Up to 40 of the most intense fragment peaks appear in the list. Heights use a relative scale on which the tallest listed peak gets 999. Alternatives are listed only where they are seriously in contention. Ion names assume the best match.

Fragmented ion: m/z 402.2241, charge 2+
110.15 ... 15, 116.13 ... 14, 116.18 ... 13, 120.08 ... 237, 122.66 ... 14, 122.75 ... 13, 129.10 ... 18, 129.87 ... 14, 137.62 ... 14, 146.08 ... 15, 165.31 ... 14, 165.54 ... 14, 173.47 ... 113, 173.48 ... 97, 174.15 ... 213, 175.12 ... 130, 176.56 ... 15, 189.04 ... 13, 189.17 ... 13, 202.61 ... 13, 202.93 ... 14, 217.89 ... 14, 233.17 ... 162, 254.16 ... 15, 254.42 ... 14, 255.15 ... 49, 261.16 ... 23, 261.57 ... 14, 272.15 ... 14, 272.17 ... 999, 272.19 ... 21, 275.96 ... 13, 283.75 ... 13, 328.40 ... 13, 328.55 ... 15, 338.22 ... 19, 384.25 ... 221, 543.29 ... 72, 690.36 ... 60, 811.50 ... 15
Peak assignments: 175.12 (y1) | 272.17 (y2) | 543.29 (y5) | 690.36 (y6) | 261.16 (b2) | 254.16 (y2-H2O) | 255.15 (y2-NH3) | 233.17 (a2) | 120.08 (immonium F)
Interpretation: IFGVDPR
Match probability: 85%
Other possibilities: anything else, 15%
Modifications: none
Formula: C37H58N10O10
Bond coverage: 4 of 6
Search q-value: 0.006
Species: Nitratidesulfovibrio vulgaris
Residues whose order the peaks leave open: G3-D5

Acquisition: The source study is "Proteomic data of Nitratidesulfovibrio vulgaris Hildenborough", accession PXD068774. Taxonomy: Nitratidesulfovibrio vulgaris str. Hildenborough. Sample details: strain: Hildenborough DSM 644; material: whole cell pellet; treatment: no sulfamethoxazole; dose: 0 µM; medium: hydrogen, acetate, sulfate; time: day 31, late stationary phase; extract: tryptic digest of crude extract. Proteins were digested with trypsin. Note that the data were acquired on Orbitrap Fusion with HCD fragmentation.